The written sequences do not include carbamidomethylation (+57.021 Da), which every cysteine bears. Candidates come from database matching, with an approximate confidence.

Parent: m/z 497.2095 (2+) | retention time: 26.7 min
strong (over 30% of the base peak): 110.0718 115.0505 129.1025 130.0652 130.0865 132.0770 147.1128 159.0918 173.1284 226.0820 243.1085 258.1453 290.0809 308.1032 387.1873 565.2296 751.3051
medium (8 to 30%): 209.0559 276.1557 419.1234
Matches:
1. NQWCEEK 99%
Modifications: only the fixed ones
Calculated mass: 992.4022 Da
Mass error: +2.3 ppm
Matched intensity: 65%
Bonds covered: 4 of 6
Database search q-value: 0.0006
Specificity: one end was not made by the enzyme
Peak assignments:
y1-18: 129.1025
y1-17: 130.0865
y1: 147.1128
imm W: 159.0918
b2-17: 226.0820
b2: 243.1085
y2-18: 258.1453
y2: 276.1557
internal CE: 290.0809
y3-18: 387.1873
internal CEE: 419.1234
y4: 565.2296
y5: 751.3051

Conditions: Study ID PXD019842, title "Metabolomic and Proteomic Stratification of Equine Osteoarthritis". organism=Equus caballus. Sample details: material: synovial fluid; extract: ProteoMiner depleted. Proteolysis was carried out with trypsin. Acquired on Q Exactive.